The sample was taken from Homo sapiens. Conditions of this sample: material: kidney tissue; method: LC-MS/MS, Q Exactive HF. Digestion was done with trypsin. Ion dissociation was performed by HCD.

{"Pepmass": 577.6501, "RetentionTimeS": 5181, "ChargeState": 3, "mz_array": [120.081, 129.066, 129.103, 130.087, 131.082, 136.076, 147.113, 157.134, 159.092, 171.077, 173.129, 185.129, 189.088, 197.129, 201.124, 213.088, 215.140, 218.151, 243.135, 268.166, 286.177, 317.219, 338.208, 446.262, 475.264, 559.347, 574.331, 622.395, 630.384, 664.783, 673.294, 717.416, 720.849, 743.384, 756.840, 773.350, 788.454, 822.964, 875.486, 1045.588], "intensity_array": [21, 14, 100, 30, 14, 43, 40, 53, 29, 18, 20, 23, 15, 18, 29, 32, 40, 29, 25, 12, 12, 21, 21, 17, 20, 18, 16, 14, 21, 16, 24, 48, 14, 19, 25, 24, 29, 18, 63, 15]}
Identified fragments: y1-H2O = 129.103; y9 = 875.486; y7 = 717.416; a2 = 215.140; y1 = 147.113; y1-NH3 = 130.087; y8 = 788.454; b2 = 243.135; b3-H2O = 338.208; y3 = 317.219; y6 = 630.384; b7 = 743.384; y5 = 559.347; y4 = 446.262; y11 = 1045.588
Matches:
1. ELLMAQGLSASALEGLK - 0.99
Modifications: none | Theoretical neutral mass: 1729.9284 Da | Precursor mass error: +0.0 ppm | Explained intensity: 48% | Bond coverage: 11 of 16 | Neutral mass: 1729.928 Da | Stretches of unproven order: E1-L2, L3-Q6, G15-L16